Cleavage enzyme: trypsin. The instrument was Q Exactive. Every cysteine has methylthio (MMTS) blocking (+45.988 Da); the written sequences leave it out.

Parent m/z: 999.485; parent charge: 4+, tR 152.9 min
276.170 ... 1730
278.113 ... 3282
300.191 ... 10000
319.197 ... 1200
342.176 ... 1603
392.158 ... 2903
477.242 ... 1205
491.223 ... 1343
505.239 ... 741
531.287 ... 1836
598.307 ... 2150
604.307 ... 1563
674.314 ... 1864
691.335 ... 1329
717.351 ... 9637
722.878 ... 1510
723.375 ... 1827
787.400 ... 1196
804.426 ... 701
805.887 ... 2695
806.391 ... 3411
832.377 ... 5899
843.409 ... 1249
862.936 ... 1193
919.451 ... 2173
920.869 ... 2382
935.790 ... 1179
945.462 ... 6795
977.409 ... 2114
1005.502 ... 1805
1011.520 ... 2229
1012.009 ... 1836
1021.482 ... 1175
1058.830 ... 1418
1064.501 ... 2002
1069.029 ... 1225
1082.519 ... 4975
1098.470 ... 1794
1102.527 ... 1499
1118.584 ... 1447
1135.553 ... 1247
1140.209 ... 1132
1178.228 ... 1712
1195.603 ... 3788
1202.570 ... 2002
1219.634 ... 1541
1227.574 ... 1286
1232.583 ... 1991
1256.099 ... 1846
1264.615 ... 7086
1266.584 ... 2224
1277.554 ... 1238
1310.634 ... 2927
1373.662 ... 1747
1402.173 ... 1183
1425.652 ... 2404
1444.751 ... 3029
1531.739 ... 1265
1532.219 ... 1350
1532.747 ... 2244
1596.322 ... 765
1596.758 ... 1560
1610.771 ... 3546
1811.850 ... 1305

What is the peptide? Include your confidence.
1) SIVYNNIEGSDFKPYMDALNIGKDDLHLDGELQDR, 99%

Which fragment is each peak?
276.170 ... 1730 int. FK
278.113 ... 3282 int. YN
300.191 ... 10000 b3
319.197 ... 1200 ?
342.176 ... 1603 int. NNI
392.158 ... 2903 int. YNN
477.242 ... 1205 ?
491.223 ... 1343 int. VYNN
505.239 ... 741 int. YNNI
531.287 ... 1836 y4
598.307 ... 2150 y10^2+
604.307 ... 1563 ?
674.314 ... 1864 b6-NH3
691.335 ... 1329 b6
717.351 ... 9637 y6
722.878 ... 1510 ?
723.375 ... 1827 ?
787.400 ... 1196 b7-NH3
804.426 ... 701 b7
805.887 ... 2695 y14^2+
806.391 ... 3411 y14^2+ M+1
832.377 ... 5899 y7
843.409 ... 1249 y22^3+
862.936 ... 1193 ?
919.451 ... 2173 y16^2+
920.869 ... 2382 ?
935.790 ... 1179 ?
945.462 ... 6795 y8
977.409 ... 2114 ?
1005.502 ... 1805 ?
1011.520 ... 2229 y18^2+
1012.009 ... 1836 ?
1021.482 ... 1175 y27^3+
1058.830 ... 1418 ?
1064.501 ... 2002 y28^3+
1069.029 ... 1225 y19^2+
1082.519 ... 4975 y9
1098.470 ... 1794 ?
1102.527 ... 1499 ?
1118.584 ... 1447 ?
1135.553 ... 1247 ?
1140.209 ... 1132 y30^3+
1178.228 ... 1712 y31^3+
1195.603 ... 3788 y10
1202.570 ... 2002 ?
1219.634 ... 1541 ?
1227.574 ... 1286 ?
1232.583 ... 1991 y32^3+
1256.099 ... 1846 y22-NH3^2+
1264.615 ... 7086 y22^2+
1266.584 ... 2224 ?
1277.554 ... 1238 ?
1310.634 ... 2927 y11
1373.662 ... 1747 ?
1402.173 ... 1183 y24^2+
1425.652 ... 2404 y12
1444.751 ... 3029 ?
1531.739 ... 1265 y27^2+
1532.219 ... 1350 ?
1532.747 ... 2244 ?
1596.322 ... 765 ?
1596.758 ... 1560 ?
1610.771 ... 3546 y14
1811.850 ... 1305 ?